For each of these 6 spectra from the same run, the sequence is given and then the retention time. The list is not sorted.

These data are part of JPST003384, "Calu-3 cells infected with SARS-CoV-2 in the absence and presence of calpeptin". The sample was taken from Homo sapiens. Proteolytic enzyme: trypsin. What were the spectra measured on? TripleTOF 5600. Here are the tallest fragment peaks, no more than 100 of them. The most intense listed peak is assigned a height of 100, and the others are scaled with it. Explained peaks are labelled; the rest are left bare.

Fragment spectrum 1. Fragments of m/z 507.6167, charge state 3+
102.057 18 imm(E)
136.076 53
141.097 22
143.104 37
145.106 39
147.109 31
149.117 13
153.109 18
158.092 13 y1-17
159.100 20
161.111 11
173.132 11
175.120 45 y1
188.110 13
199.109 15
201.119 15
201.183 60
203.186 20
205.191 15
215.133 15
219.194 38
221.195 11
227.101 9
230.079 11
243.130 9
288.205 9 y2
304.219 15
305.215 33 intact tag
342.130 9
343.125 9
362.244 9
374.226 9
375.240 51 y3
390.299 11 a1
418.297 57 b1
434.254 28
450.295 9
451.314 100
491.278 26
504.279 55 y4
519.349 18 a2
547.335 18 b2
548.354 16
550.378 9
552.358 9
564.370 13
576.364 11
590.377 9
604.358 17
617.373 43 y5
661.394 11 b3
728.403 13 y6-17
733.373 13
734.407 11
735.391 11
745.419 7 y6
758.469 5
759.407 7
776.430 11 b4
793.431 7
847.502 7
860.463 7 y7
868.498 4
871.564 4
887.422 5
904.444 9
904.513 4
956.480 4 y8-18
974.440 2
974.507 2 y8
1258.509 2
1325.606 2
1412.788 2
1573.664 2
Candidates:
1) [iTRAQ8plex]-LENDQIESLR: 90%
RT (min): 37.7

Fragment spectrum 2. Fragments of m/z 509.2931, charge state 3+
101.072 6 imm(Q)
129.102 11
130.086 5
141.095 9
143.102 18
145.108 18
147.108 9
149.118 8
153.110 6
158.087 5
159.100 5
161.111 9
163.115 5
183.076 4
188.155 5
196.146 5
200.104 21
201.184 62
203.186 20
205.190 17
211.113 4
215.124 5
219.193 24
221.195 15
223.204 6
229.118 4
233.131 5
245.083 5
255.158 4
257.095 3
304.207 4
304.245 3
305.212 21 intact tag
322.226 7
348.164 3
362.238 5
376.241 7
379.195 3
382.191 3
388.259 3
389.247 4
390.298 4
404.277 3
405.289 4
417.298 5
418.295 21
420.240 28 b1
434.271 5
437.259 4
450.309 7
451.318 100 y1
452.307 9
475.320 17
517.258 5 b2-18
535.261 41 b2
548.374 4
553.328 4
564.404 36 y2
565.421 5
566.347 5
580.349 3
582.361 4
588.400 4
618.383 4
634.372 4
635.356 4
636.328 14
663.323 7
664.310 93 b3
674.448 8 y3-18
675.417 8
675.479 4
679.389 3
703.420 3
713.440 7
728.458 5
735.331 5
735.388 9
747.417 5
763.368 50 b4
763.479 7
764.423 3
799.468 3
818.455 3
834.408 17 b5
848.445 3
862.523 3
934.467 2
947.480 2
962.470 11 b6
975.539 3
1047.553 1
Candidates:
1) [iTRAQ8plex]-DDEVAQLK[iTRAQ8plex]: 99%
RT (min): 33.3

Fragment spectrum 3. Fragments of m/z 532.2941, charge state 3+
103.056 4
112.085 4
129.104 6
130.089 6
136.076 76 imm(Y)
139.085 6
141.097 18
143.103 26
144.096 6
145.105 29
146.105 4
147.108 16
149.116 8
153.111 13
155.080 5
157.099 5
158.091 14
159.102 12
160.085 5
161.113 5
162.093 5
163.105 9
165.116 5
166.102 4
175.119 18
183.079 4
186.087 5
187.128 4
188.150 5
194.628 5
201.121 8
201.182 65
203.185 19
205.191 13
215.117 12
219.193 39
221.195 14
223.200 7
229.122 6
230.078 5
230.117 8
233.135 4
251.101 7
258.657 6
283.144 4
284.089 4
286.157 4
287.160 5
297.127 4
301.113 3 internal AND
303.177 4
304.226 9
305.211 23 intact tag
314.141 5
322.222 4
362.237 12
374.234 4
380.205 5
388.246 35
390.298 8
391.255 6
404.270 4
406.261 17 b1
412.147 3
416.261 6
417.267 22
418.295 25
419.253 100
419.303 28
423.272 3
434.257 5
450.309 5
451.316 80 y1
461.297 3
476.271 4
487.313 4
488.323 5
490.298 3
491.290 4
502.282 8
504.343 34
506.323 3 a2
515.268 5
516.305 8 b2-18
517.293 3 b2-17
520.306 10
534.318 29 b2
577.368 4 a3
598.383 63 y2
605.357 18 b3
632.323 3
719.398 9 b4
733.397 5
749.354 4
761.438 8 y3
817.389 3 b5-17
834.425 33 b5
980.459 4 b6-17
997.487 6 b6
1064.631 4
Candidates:
1) [iTRAQ8plex]-TQANDYFK[iTRAQ8plex]: 99%
RT (min): 33.2

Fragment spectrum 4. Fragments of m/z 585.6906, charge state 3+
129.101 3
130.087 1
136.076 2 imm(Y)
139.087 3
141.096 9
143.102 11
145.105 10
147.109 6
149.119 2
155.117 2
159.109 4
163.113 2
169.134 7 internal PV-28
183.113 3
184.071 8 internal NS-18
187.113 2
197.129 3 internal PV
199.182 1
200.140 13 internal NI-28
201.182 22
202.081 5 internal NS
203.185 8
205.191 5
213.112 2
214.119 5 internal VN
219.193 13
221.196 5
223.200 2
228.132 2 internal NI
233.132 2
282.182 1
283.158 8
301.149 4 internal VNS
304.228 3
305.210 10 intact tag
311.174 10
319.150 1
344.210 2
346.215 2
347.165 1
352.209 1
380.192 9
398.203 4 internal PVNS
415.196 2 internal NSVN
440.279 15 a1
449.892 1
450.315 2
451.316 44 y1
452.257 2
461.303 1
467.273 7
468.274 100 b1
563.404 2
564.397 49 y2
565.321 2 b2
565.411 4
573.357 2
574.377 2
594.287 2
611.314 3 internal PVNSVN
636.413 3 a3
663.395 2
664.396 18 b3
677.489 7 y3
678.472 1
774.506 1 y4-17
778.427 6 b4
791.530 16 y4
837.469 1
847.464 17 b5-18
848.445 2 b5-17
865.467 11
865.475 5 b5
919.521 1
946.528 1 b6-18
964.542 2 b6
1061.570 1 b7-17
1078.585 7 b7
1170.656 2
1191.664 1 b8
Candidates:
1) [iTRAQ8plex]-YPVNSVNILK[iTRAQ8plex]: 99%
RT (min): 42.8

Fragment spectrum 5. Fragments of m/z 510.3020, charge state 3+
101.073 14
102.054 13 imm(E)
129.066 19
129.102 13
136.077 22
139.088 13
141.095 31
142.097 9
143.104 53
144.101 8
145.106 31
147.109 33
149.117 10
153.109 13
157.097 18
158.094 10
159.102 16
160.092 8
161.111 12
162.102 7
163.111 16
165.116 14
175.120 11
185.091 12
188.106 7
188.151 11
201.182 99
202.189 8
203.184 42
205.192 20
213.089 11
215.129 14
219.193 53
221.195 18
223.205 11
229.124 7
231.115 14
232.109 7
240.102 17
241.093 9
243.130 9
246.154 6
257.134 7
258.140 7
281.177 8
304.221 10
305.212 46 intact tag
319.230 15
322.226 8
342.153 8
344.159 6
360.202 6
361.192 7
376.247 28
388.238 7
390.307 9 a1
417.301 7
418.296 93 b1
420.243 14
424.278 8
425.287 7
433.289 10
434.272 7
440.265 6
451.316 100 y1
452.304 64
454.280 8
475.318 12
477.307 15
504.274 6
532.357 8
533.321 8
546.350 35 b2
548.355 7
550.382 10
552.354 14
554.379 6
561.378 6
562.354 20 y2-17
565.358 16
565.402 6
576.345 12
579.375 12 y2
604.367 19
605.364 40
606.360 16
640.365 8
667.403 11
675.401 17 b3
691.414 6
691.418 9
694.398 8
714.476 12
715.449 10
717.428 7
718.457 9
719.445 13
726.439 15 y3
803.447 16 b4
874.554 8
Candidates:
1) [iTRAQ8plex]-IQEQFQK[iTRAQ8plex]: 98%
RT (min): 34.3

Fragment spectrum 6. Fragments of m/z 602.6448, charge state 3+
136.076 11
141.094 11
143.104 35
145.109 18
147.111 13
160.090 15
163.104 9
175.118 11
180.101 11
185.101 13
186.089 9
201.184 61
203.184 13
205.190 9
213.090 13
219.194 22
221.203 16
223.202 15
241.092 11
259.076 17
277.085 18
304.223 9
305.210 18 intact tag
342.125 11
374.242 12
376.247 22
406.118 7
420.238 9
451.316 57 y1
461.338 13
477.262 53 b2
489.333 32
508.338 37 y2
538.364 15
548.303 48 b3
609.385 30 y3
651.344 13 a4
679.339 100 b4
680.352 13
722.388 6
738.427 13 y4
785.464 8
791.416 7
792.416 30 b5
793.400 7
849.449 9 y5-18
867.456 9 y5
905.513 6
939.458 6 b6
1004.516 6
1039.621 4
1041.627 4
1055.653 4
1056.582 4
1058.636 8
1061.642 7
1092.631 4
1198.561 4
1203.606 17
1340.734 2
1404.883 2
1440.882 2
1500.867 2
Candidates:
1) [iTRAQ8plex]-GDAMIM[Oxidation]EETGK[iTRAQ8plex]: 99%
RT (min): 34.4